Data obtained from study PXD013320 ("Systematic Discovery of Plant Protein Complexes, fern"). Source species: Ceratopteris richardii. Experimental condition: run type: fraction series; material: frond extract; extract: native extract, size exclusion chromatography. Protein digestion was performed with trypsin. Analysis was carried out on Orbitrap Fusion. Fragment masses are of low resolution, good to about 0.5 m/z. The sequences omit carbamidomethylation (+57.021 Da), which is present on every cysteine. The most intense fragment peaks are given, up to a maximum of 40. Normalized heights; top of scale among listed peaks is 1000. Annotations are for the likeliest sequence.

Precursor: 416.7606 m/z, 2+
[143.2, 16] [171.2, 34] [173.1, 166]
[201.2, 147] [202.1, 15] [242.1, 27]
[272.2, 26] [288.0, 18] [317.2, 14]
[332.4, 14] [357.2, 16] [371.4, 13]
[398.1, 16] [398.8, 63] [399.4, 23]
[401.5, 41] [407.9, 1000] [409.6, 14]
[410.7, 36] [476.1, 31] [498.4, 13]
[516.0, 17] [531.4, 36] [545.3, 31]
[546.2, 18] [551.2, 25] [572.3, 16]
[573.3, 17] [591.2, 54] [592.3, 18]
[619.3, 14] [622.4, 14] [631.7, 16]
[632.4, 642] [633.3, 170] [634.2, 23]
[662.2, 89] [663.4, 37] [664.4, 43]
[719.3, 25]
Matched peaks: 531.4 is y5; 632.4 is y6; 201.2 is b2; 242.1 is y2-18; 173.1 is a2; 407.9 is precursor-18^2; 633.3 is y6 isotope
Likeliest peptide: SLTTLGLK (fairly high, 95%)
Chemical formula: C37H69N9O12; Theoretical neutral mass: 831.5066 Da; Matched intensity: 72%; Backbone bonds with an ion: 2 of 7; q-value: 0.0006; Precursor neutral mass: 831.507 Da